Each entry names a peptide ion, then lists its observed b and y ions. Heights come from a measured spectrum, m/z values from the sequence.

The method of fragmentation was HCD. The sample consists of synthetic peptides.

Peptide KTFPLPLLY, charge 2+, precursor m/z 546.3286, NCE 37
1. 182.081 (71) y1
2. 230.150 (2) b2
3. 294.181 (3) b5^2
4. 295.165 (37) y2
5. 342.708 (6) b6^2
6. 377.218 (8) b3
7. 474.271 (10) b4
8. 505.302 (9) y4
9. 587.355 (100) b5
10. 618.386 (1) y5
11. 684.408 (5) b6
12. 797.492 (56) b7
13. 910.576 (8) b8

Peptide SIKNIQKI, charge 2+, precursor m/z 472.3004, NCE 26
1. 132.102 (18) y1
2. 201.123 (37) b2
3. 260.197 (55) y2
4. 372.242 (60) y6^2
5. 388.255 (10) y3
6. 406.753 (16) b7^2
7. 428.784 (9) y7^2
8. 443.261 (18) b4
9. 501.340 (12) y4
10. 556.345 (17) b5
11. 615.382 (40) y5
12. 684.404 (50) b6
13. 743.477 (100) y6
14. 812.499 (9) b7

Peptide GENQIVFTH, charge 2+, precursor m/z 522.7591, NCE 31
1. 156.077 (64) y1
2. 187.071 (48) b2
3. 252.134 (1) y4^2
4. 257.124 (50) y2
5. 301.114 (15) b3
6. 404.193 (77) y3
7. 429.173 (16) b4
8. 429.727 (8) y7^2
9. 503.261 (100) y4
10. 542.257 (7) b5
11. 616.345 (54) y5
12. 641.325 (2) b6
13. 744.404 (8) y6
14. 858.447 (16) y7

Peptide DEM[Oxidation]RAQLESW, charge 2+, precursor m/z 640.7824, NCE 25
1. 205.097 (53) y1
2. 245.077 (3) b2
3. 292.129 (100) y2
4. 374.158 (4) b6^2
5. 421.172 (8) y3
6. 430.700 (7) b7^2
7. 495.221 (12) b8^2
8. 534.256 (7) y4
9. 538.737 (12) b9^2
10. 548.213 (4) b4
11. 619.250 (9) b5
12. 662.314 (2) y5
13. 747.309 (32) b6
14. 860.393 (34) b7
15. 889.453 (2) y7
16. 989.436 (83) b8
17. 1036.488 (3) y8
18. 1076.468 (42) b9

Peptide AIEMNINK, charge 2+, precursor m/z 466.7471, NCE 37
1. 147.113 (19) y1
2. 185.128 (55) b2
3. 261.156 (100) y2
4. 314.171 (6) b3
5. 374.240 (30) y3
6. 488.283 (21) y4
7. 619.323 (29) y5
8. 748.366 (51) y6